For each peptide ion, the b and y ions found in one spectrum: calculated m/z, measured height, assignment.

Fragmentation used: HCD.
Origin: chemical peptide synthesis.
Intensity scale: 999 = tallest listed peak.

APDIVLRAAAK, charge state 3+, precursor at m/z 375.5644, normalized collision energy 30
147.113 202 y1
169.097 90 b2
218.150 90 y2
284.124 34 b3
315.208 67 y6 2+
360.224 34 y4
364.742 236 y7 2+
383.235 79 b7 2+
418.753 123 b8 2+
421.285 426 y8 2+
454.272 67 b9 2+
478.798 999 y9 2+
516.325 67 y5
527.324 247 y10 2+
629.409 326 y6
728.478 483 y7
836.499 67 b8
841.562 146 y8
956.589 123 y9

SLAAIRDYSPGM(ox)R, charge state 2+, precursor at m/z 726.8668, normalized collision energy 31
175.119 999 y1
201.123 599 b2
272.160 709 b3
343.198 589 b4
456.282 80 b5
476.229 280 y4
563.261 150 y5
591.290 60 y10 2+
612.383 270 b6
626.809 70 y11 2+
683.351 60 y12 2+
841.351 210 y7
890.473 210 b8
977.505 859 b9
1131.579 180 b11
1278.615 180 b12

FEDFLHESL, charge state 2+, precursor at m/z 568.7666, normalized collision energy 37
110.071 999 immonium H
132.102 190 y1
219.134 80 y2
277.118 320 b2
392.145 320 b3
485.235 709 y4
495.232 50 y8 2+
598.320 70 y5
745.388 60 y6
860.415 140 y7
989.457 60 y8

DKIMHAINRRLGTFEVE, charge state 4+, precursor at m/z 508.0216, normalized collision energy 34
148.060 999 y1
244.129 190 b2
247.129 100 y2
313.160 30 b5 2+
357.213 110 b3
450.259 10 b11 3+
488.254 30 b4
502.949 40 b13 3+
514.611 20 y13 3+
540.293 10 b9 2+
551.972 160 b14 3+
594.986 689 b15 3+
595.986 140 y15 3+
618.343 20 b10 2+
625.313 20 b5
628.009 40 b16 3+
667.365 30 y11 2+
674.885 20 b11 2+
702.883 30 y12 2+
703.396 20 b12 2+
753.920 10 b13 2+
771.413 150 y13 2+
827.454 40 b14 2+
891.975 300 b15 2+
893.475 60 y15 2+

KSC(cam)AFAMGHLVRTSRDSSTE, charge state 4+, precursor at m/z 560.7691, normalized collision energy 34
148.060 350 y1
216.134 40 b2
249.108 90 y2
297.639 30 b5 2+
333.157 20 b6 2+
376.165 60 b3
447.202 270 b4
463.236 260 y12 3+
482.243 140 y13 3+
495.718 40 b9 2+
519.744 30 y9 2+
525.923 110 y14 3+
549.602 60 y15 3+
552.260 80 b10 2+
569.278 180 y10 2+
594.270 190 b5
598.625 40 y16 3+
606.635 30 b16 3+
622.304 20 y17 3+
625.820 450 y11 2+
664.656 20 b18 3+
665.308 280 b6
675.647 50 y18 3+
694.350 300 y12 2+
698.339 30 b19 3+
704.658 70 y19 3+
722.861 999 y13 2+
788.381 539 y14 2+
796.348 10 b7
823.899 509 y15 2+
853.370 40 b8
882.380 20 y8
897.434 310 y16 2+
932.952 280 y17 2+

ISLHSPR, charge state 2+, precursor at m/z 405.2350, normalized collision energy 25
175.119 40 y1
201.123 220 b2
248.635 539 y4 2+
272.172 70 y2
305.177 529 y5 2+
348.693 999 y6 2+
359.204 420 y3
451.266 70 b4
496.263 519 y4
538.298 40 b5
609.347 330 y5
696.379 480 y6